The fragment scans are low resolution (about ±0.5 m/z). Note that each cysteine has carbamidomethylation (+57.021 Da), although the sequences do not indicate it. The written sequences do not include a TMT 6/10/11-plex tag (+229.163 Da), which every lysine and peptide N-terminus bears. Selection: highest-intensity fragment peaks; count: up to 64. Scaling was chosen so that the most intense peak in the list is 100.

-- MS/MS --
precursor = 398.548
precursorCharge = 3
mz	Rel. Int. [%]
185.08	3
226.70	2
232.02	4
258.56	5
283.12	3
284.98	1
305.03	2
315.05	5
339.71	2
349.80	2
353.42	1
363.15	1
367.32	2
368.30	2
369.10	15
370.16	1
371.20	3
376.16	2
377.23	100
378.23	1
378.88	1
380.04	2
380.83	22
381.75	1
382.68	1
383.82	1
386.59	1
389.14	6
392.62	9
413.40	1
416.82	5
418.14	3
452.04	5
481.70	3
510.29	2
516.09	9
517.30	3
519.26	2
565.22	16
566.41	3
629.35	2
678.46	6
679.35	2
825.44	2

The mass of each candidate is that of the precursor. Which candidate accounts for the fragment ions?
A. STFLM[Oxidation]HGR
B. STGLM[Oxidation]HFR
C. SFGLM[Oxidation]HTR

Candidate A.

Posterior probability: 0.99
Peak annotations:
mz,ion
185.08,y(3) 2+
232.02,y(2)
258.56,y(4) 2+
315.05,y(5) 2+
369.10,y(3)
370.16,y(3) isotope
389.14,y(6) 2+
392.62,precursor-H2O 3+
418.14,b(2)
481.70,b(6) 2+
510.29,b(7) 2+
516.09,y(4)
565.22,b(3)
566.41,b(3) isotope
678.46,b(4)
679.35,b(4) isotope